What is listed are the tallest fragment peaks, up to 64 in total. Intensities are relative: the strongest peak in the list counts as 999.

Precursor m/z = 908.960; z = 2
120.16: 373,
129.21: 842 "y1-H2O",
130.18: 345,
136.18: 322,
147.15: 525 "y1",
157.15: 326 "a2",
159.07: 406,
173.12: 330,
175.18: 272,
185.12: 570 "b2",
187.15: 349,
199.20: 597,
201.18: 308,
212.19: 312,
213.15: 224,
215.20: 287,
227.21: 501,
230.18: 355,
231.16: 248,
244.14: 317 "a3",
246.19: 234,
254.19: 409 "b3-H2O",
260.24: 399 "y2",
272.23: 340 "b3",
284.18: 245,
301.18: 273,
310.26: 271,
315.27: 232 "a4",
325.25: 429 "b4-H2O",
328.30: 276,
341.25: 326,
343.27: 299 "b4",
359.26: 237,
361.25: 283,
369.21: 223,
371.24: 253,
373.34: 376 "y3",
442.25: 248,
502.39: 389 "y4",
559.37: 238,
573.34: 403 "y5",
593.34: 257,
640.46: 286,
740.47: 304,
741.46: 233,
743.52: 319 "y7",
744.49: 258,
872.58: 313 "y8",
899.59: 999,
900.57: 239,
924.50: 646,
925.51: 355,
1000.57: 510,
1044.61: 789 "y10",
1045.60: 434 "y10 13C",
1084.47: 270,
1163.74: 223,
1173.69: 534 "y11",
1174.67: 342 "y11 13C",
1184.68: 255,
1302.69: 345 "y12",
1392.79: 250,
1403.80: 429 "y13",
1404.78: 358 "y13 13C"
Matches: {"LASAATEEGDEGLAEILK": "very strong"}
Molecular formula: C77H129N19O31; Intensity explained: 42%; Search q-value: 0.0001; Protein: Uncharacterized protein (A0A913Y2X9); Position in protein: 250-267; Species: Exaiptasia diaphana; Neutral mass: 1815.905 Da; Residues the ladder does not order: L1-A2, G9-D10, G12-L13

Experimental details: Organism: Exaiptasia diaphana. For digestion, trypsin was used. Spectra were recorded on Orbitrap Fusion Lumos using HCD fragmentation. The fragment scans are low resolution (about ±0.5 m/z).